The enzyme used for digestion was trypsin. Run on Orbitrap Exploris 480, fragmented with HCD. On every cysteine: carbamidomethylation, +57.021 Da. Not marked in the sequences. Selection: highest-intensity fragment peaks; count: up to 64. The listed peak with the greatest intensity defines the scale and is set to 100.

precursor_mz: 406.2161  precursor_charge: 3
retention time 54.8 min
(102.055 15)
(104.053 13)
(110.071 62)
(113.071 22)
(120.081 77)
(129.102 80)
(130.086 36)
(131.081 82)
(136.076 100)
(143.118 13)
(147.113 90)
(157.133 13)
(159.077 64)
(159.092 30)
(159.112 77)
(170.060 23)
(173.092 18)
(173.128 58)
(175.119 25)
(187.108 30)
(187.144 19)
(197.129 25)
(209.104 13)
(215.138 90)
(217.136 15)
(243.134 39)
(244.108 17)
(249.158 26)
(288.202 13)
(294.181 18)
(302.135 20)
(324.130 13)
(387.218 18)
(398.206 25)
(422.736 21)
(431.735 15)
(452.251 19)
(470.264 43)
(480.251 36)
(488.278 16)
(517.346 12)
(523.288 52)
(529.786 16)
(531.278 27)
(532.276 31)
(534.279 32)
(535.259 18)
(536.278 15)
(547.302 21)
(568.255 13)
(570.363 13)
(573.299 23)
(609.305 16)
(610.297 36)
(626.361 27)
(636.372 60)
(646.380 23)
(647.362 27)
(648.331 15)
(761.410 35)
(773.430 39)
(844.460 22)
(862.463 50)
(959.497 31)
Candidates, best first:
  ASVDAHLAGTFK | near certain, 99%
Monoisotopic mass: 1215.6248 Da; Backbone bonds with an ion: 10 of 11; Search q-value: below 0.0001
What each peak is:
147.113 → y1
131.081 → a2
129.102 → y1-H2O
120.081 → imm F
159.077 → b2
110.071 → imm H
636.372 → y6
523.288 → y5
773.430 → y7
480.251 → y9²⁺
130.086 → y1-NH3
959.497 → y9
573.299 → y11²⁺
844.460 → y8
422.736 → y8²⁺
302.135 → internal-SVD
452.251 → y4
387.218 → y7²⁺
294.181 → y2
529.786 → y10²⁺
324.130 → internal-DAH